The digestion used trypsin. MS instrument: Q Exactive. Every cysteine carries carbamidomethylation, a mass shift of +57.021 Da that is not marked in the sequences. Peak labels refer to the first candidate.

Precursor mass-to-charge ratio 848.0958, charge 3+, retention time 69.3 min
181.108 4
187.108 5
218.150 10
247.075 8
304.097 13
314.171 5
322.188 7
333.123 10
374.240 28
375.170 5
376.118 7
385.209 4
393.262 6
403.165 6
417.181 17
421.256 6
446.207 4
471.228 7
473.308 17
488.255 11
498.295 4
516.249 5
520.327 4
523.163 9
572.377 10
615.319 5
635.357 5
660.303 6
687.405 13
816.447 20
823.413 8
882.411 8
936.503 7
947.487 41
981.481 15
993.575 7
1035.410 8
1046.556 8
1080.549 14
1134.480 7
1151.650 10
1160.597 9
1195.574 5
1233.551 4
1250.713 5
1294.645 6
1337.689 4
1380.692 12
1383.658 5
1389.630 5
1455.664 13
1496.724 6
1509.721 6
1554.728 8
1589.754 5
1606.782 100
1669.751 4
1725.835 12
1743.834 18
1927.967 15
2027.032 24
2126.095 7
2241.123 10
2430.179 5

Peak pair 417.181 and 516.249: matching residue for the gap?
Gap of 99.068 observed, consistent with residue mass 99.068 for valine (V).

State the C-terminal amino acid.
Residue: lysine (K).

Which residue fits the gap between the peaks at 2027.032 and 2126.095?
The observed gap, 99.063, agrees with the residue mass of valine (V), 99.068.

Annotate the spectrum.
218.150 (y2), 374.240 (y4), 473.308 (y5), 572.377 (y6), 687.405 (y7), 816.447 (y8), 947.487 (y9), 1046.556 (y10), 1160.597 (y11), 1380.692 (y13), 1509.721 (y14), 1606.782 (y15), 1743.834 (y16), 1927.967 (y18), 2027.032 (y19), 2126.095 (y20), 2241.123 (y21), 417.181 (b4), 516.249 (b5), 615.319 (b6), 936.503 (b9), 1496.724 (b14), 1589.754 (y15-17), 1725.835 (y16-18), 488.255 (a5), 247.075 (int(MD)), 304.097 (int(GMD)), 314.171 (int(DVV)), 322.188 (int(LAH)), 376.118 (int(MED)), 403.165 (int(GMDV)), 421.256 (int(VLAH)), 660.303 (int(PEGYNV))

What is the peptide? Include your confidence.
LGMDVVLAHPEGYNVMEDVVGVAK
Posterior probability: 0.99
Other contenders: none found

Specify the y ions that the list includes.
y2, y4, y5, y6, y7, y8, y9, y10, y11, y13, y14, y15, y16, y18, y19, y20 and y21.

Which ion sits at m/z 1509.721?
m/z: 1509.721 | Ion: y14 | Description: the last 14 residues (EGYNVMEDVVGVAK), charge 1+

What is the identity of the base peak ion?
m/z 1606.782 is assigned as y15, that is, the last 15 residues (PEGYNVMEDVVGVAK), charge 1+.

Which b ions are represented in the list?
b4, b5, b6, b9 and b14.